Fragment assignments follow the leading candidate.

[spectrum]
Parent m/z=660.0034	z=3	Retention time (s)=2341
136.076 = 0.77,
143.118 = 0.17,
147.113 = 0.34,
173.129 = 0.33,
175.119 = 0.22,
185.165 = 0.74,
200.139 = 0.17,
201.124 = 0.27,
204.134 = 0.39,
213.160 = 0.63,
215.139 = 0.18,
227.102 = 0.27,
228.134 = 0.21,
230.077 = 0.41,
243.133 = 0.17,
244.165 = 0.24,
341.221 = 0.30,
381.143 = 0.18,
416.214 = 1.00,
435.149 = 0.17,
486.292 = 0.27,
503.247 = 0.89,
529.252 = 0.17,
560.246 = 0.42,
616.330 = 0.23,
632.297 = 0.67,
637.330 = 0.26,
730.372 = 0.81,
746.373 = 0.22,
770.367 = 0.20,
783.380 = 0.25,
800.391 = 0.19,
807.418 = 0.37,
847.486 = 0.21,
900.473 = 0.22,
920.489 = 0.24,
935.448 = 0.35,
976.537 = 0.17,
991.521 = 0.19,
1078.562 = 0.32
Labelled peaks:
mz,ion
147.113,y1
204.134,y2
416.214,y4
503.247,y5
616.330,y6
730.372,y7
900.473,y9
213.160,b2
746.373,b7
185.165,a2
341.221,INI internal
435.149,DGFD internal
Best match: VLVDGFDFANGINISPDGK (firm)
Chemical formula: C89H136N22O29
Theoretical neutral mass: 1976.9844 Da
Intensity explained: 43%
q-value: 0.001
Protein match: Paraoxonase (PON1, A0A452QQ23)
Location: 215-233
Order not shown by the fragments: V1-L2, V3-D7, F8-N10, G11-I12, P16-D17

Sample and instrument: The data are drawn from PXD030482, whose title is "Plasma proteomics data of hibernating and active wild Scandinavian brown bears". Sampled organism(s): Ursus arctos arctos. Recorded for this sample: material: blood plasma (EDTA); extract: 50K MWCO filter permeate. Digestion: trypsin. Data were collected with HCD fragmentation on Q Exactive HF.